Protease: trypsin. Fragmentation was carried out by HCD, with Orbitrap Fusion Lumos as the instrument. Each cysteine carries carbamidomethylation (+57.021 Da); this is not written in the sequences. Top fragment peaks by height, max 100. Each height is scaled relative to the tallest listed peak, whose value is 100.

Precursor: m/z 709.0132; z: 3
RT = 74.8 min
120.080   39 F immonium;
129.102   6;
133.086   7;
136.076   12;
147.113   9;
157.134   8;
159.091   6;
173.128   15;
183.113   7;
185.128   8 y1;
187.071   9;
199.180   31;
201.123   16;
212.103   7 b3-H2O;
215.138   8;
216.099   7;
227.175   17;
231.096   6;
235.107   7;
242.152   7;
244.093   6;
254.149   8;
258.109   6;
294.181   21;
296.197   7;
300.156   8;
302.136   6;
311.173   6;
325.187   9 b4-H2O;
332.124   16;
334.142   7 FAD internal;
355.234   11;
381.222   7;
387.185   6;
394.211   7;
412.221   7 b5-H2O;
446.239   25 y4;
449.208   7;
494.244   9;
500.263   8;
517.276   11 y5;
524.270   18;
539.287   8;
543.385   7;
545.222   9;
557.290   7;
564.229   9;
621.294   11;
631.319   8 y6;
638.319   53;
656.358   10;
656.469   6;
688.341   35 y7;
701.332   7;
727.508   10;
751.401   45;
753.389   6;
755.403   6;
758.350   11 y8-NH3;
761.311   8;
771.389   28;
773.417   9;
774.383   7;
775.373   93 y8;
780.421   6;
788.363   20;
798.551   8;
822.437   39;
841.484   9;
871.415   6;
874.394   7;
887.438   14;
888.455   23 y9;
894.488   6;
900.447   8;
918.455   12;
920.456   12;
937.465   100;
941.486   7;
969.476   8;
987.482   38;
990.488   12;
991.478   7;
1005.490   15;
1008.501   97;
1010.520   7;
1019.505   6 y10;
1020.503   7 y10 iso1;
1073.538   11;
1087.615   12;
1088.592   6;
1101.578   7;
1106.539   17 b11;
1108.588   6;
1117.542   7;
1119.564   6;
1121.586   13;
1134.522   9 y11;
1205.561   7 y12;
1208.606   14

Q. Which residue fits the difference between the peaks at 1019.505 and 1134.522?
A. The spacing comes out at 115.017. That corresponds to aspartate (D), residue mass 115.027.

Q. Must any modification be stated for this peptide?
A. Yes. Present: a heavy SILAC label on R21.

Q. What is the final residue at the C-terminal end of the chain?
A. Arginine, written R.

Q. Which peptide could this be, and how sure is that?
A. AGTLSITEFADMLSGNAGGFR(+10)
Reliability: near certain, 99%
Other contenders: nothing close

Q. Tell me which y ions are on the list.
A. y1, y4, y5, y6, y7, y8, y9, y10, y11 and y12.

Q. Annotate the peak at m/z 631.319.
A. The ion y6 accounts for m/z 631.319: the last 6 residues (NAGGFR), charge 1+.